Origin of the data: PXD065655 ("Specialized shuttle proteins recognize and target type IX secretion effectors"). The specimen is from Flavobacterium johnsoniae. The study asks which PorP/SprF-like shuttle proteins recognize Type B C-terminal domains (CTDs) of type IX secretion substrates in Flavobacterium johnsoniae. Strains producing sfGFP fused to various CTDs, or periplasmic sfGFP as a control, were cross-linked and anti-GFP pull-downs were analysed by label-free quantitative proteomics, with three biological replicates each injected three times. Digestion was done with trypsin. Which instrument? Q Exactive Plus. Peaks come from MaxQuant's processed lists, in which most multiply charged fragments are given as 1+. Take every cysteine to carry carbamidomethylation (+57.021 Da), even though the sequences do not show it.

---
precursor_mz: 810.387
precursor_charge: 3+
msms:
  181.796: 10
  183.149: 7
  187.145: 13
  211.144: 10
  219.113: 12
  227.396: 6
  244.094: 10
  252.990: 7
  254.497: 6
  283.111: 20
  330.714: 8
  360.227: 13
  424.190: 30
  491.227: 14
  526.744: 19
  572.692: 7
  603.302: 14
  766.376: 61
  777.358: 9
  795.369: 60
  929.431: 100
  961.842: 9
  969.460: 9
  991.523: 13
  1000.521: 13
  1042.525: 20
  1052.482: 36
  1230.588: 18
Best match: M[Oxidation]YLSGGAVWAFSTLYYNENVK
Estimated probability: 90%
PTMs: oxidation on M1; Elemental formula: C113H161N25O33S; Calculated monoisotopic mass: 2428.1409 Da; Intensity explained: 73%; Backbone bonds with an ion: 9 of 20; Source protein: Ppx/GppA phosphatase family protein (SAMN05444388_10119, A0A1M5FMY7); Protein positions: 249-269; Species: Flavobacterium johnsoniae; Precursor neutral mass: 2428.139 Da; Order not shown by the fragments: M1-L3, S4-V8, W9-A10, S12-T13, N17-E18, N19-K21
Explained peaks: 360.23 -> y3, 603.30 -> y5, 766.38 -> y6, 929.43 -> y7, 1042.53 -> y8, 1230.59 -> y10, 424.19 -> b3, 795.37 -> b8, 1052.48 -> b10, 777.36 -> b8-18, 283.11 -> a2, 219.11 -> int(AF), 244.09 -> int(NE)